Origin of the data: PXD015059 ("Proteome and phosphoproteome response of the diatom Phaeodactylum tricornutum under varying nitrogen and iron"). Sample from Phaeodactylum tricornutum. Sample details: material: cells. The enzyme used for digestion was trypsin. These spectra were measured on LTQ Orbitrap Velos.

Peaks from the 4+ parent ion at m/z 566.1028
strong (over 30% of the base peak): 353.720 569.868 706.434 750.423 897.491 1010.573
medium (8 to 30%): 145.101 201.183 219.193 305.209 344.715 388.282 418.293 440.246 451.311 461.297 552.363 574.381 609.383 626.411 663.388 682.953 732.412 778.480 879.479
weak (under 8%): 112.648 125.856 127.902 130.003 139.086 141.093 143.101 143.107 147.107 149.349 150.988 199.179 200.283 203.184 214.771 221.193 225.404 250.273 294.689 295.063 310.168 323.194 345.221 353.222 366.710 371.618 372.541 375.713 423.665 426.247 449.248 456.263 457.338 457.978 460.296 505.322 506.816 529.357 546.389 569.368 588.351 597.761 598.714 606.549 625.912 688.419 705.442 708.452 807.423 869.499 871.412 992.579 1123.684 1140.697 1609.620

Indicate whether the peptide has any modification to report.
Yes. Modification(s): an iTRAQ 8-plex tag on the N-terminus, an iTRAQ 8-plex tag on K9 and an iTRAQ 8-plex tag on K13.

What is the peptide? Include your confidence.
  [iTRAQ8plex]-ISTGSFLIK[iTRAQ8plex]PGTK[iTRAQ8plex] [secure, 99%]

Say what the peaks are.
305.209 intact tag, 344.715 y4-H2O^2, 353.720 y4^2, 418.293 b1, 451.311 y1, 505.322 b2, 546.389 int. IK[iTRAQ8plex], 552.363 y2, 569.868 y5^2, 609.383 y3, 626.411 y6^2, 663.388 b4, 682.953 y7^2, 688.419 y4-H2O, 706.434 y4, 732.412 b5-H2O, 750.423 b5, 778.480 b9^2, 869.499 a6, 879.479 b6-H2O, 897.491 b6, 1010.573 b7